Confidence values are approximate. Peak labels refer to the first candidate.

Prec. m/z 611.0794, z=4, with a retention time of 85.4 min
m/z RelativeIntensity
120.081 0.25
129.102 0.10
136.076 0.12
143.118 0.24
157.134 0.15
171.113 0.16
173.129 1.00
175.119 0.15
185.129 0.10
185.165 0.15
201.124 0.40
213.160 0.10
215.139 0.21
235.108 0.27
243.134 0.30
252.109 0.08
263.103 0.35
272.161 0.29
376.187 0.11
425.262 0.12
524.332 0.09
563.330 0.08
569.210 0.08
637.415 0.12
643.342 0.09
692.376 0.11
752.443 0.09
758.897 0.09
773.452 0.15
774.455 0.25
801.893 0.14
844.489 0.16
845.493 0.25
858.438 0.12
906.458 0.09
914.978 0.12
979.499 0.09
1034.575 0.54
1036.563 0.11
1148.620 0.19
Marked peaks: internal AV-CO = 143.12, internal IA-CO = 157.13, internal AV = 171.11, a2 = 173.13, y1 = 175.12, internal IA = 185.13, internal VL-CO = 185.17, b2 = 201.12, internal VL = 213.16, internal LE-CO = 215.14, internal LE = 243.13, internal HN = 252.11, b3 = 272.16, y3 = 425.26, y4 = 524.33, y5 = 637.42, y11++ = 643.34, y6 = 752.44, y14++ = 801.89, y15++ = 858.44, y16-NH3++ = 906.46, y16++ = 914.98, y17++ = 979.50, y9 = 1034.58, y10 = 1148.62
Interpretation: SIAVLELICDVHNPGQDLVIHR - high, 99%
Modifications: none
Intensity explained: 67%
Organism: Homo sapiens
Measured neutral mass: 2440.288 Da
Order not fixed by the main ion series: S1-I2, V4-L5, C9-V11, P14-Q16, I20-H21

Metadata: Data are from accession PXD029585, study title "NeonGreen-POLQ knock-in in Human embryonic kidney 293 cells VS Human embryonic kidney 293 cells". Organism of origin: Homo sapiens. Experimental condition: strain: HEK-293T; material: nuclear extract; extract: mNeonGreen-Trap immunoprecipitation. enzyme=trypsin. Fragment spectra were generated by HCD and measured on Orbitrap Exploris 480.